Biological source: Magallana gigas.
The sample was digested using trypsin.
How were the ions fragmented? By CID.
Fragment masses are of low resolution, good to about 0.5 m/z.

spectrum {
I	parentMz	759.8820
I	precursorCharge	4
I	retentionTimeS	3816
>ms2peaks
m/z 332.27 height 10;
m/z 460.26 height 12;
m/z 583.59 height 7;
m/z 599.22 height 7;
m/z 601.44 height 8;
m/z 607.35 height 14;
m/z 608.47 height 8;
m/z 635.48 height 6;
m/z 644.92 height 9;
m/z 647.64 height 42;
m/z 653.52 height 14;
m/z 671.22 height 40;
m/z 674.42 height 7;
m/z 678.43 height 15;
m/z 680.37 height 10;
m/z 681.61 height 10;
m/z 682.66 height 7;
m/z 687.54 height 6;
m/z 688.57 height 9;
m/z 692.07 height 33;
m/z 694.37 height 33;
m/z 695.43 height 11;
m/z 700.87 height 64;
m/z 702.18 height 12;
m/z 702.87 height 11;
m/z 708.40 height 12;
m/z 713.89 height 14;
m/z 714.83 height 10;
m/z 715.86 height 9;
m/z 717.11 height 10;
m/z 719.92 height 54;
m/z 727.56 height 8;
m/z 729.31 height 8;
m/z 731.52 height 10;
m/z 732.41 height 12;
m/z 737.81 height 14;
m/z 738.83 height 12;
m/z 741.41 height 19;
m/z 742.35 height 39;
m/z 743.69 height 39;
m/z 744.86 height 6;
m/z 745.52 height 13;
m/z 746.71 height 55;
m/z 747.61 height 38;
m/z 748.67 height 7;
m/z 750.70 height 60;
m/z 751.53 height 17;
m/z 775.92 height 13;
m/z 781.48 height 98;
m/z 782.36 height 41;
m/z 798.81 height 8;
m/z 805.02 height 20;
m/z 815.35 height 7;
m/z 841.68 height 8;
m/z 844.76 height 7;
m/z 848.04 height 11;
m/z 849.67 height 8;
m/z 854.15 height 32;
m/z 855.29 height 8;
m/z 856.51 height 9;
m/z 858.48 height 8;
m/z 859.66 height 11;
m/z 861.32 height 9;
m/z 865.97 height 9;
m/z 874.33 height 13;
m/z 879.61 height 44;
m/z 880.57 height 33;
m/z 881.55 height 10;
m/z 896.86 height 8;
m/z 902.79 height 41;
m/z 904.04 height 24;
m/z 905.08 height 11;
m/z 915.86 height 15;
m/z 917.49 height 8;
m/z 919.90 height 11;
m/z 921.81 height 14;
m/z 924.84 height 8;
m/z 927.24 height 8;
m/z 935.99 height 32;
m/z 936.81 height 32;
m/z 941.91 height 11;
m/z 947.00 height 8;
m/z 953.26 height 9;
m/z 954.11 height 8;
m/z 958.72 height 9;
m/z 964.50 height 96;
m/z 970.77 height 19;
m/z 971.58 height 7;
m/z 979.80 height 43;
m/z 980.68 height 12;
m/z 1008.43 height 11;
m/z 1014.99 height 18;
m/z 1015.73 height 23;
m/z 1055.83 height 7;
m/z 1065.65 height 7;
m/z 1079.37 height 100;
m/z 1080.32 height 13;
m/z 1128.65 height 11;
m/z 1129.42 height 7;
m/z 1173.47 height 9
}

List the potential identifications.
1. KAAESELSEANERVNELSAQVSSFQGQK (confident, 99%)

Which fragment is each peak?
y3 332.27, y4 460.26, y5 607.35, y6 694.37, y7 781.48, y9 1008.43, b7 729.31, b13^2+ 708.40, b16^2+ 879.61, b17^2+ 935.99, b18^2+ 979.80, b19^2+ 1014.99, b20^3+ 719.92, b21^2+ 1128.65, b25^3+ 902.79, b6-NH3 599.22, b20^2+ or y10 1079.37, y6 iso1 695.43, y7 iso1 782.36

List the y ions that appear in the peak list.
y3, y4, y5, y6, y7 and y9.

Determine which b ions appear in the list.
b7, b13, b16, b17, b18, b19, b20, b21 and b25.

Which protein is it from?
Paramyosin (CGI_10025110, K1R1B3), residues 439 to 466 (shared; other genes: 1).